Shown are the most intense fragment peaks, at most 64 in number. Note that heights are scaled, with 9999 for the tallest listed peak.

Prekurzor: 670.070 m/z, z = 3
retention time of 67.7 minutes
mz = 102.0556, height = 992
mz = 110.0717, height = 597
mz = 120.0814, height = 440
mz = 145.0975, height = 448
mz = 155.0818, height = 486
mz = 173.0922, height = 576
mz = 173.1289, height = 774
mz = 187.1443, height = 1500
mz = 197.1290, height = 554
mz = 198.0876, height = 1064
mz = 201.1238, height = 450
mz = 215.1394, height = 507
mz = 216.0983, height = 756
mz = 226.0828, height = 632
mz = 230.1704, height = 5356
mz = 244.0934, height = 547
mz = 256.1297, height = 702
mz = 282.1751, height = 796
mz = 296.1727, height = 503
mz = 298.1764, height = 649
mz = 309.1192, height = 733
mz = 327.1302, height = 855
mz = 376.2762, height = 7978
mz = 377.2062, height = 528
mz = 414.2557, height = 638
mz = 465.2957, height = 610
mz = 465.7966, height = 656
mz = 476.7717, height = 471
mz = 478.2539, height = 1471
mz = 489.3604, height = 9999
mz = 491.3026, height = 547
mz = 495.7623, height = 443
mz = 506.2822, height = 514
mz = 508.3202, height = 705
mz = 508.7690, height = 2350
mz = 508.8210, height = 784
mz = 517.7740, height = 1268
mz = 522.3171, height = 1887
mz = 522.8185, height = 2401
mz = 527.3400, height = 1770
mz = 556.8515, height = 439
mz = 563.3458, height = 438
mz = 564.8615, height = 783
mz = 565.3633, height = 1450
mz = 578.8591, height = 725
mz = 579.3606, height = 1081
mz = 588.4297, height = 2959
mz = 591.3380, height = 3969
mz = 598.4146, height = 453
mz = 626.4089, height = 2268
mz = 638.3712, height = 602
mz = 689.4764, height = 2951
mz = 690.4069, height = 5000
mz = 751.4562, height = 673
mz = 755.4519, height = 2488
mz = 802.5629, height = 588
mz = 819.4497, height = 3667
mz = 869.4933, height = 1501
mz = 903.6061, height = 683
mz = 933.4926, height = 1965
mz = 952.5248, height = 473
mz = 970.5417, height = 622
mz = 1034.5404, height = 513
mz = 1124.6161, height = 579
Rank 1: [+229.1629]-M[+15.9949]TLVENTATLTVLK[+229.1629]
Posterior probability: 0.90
Alternative assignments: none close
Elemental formula: C83[13C]8H160N18[15N]2O27S | Theoretical neutral mass: 2007.1692 Da | Protein: Titin (Ttn, A2ASS6) | Protein positions: 8148-8161 | Protein's organism: Mus musculus | Order not fixed by the main ion series: none
Fragment annotation:
mz = 102.0556, height = 992, label = immonium E
mz = 110.0717, height = 597, label = ?
mz = 120.0814, height = 440, label = ?
mz = 145.0975, height = 448, label = internal-TA-CO
mz = 155.0818, height = 486, label = internal-TA-H2O
mz = 173.0922, height = 576, label = internal-TA
mz = 173.1289, height = 774, label = internal-TV-CO
mz = 187.1443, height = 1500, label = internal-TL-CO
mz = 197.1290, height = 554, label = internal-TL-H2O
mz = 198.0876, height = 1064, label = internal-NT-H2O
mz = 201.1238, height = 450, label = internal-TV
mz = 215.1394, height = 507, label = internal-TL
mz = 216.0983, height = 756, label = internal-NT
mz = 226.0828, height = 632, label = internal-EN-H2O
mz = 230.1704, height = 5356, label = intact tag
mz = 244.0934, height = 547, label = internal-EN
mz = 256.1297, height = 702, label = ?
mz = 282.1751, height = 796, label = ?
mz = 296.1727, height = 503, label = ?
mz = 298.1764, height = 649, label = ?
mz = 309.1192, height = 733, label = ?
mz = 327.1302, height = 855, label = ?
mz = 376.2762, height = 7978, label = y1+
mz = 377.2062, height = 528, label = b1+
mz = 414.2557, height = 638, label = b2-CH4SO+
mz = 465.2957, height = 610, label = ?
mz = 465.7966, height = 656, label = ?
mz = 476.7717, height = 471, label = ?
mz = 478.2539, height = 1471, label = b2+
mz = 489.3604, height = 9999, label = y2+
mz = 491.3026, height = 547, label = ?
mz = 495.7623, height = 443, label = ?
mz = 506.2822, height = 514, label = ?
mz = 508.3202, height = 705, label = ?
mz = 508.7690, height = 2350, label = ?
mz = 508.8210, height = 784, label = ?
mz = 517.7740, height = 1268, label = ?
mz = 522.3171, height = 1887, label = ?
mz = 522.8185, height = 2401, label = ?
mz = 527.3400, height = 1770, label = b3-CH4SO+
mz = 556.8515, height = 439, label = ?
mz = 563.3458, height = 438, label = a3+
mz = 564.8615, height = 783, label = ?
mz = 565.3633, height = 1450, label = ?
mz = 578.8591, height = 725, label = ?
mz = 579.3606, height = 1081, label = ?
mz = 588.4297, height = 2959, label = y3+
mz = 591.3380, height = 3969, label = b3+
mz = 598.4146, height = 453, label = ?
mz = 626.4089, height = 2268, label = b4-CH4SO+
mz = 638.3712, height = 602, label = ?
mz = 689.4764, height = 2951, label = y4+
mz = 690.4069, height = 5000, label = b4+
mz = 751.4562, height = 673, label = ?
mz = 755.4519, height = 2488, label = b5-CH4SO+
mz = 802.5629, height = 588, label = y5+
mz = 819.4497, height = 3667, label = b5+
mz = 869.4933, height = 1501, label = b6-CH4SO+
mz = 903.6061, height = 683, label = y6+
mz = 933.4926, height = 1965, label = b6+
mz = 952.5248, height = 473, label = ?
mz = 970.5417, height = 622, label = b7-CH4SO+
mz = 1034.5404, height = 513, label = b7+
mz = 1124.6161, height = 579, label = ?

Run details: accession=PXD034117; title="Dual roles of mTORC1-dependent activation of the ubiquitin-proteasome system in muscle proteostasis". Species: Mus musculus. Recorded for this sample: material: skeletal muscle. Digestion: trypsin. Recorded on Q Exactive HF.